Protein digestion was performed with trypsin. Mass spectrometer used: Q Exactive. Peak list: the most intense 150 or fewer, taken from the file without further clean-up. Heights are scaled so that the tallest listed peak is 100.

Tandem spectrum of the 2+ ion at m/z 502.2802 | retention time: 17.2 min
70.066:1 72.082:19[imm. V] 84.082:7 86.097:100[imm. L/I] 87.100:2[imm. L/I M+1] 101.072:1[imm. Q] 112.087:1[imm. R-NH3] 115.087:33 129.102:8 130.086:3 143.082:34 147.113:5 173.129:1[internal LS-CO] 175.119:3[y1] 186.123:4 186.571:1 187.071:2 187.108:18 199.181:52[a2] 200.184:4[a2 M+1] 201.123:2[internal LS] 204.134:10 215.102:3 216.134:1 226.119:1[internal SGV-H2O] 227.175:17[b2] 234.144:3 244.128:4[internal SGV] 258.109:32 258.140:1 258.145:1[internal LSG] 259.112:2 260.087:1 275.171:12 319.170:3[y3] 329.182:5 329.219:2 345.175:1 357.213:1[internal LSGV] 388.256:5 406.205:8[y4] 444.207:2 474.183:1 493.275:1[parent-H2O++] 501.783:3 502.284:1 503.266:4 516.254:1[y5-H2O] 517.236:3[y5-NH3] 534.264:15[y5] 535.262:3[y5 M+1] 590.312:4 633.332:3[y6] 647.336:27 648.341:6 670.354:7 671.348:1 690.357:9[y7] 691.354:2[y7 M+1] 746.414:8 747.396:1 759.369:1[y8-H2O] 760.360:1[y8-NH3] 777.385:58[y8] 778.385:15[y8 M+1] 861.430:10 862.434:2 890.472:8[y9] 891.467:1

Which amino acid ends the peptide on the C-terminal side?
Arginine (R).

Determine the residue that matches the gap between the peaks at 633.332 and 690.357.
The residue mass of glycine (G) is 57.021, which matches the gap of 57.025.

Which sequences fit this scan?
* ILSGVQSSGR (0.99)

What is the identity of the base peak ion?
Ion: imm. L/I. m/z: 86.097. Corresponds to the immonium ion of leucine or isoleucine.

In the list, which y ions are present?
y1, y3, y4, y5, y6, y7, y8 and y9.

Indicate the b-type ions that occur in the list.
b2.

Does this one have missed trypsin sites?
It has none.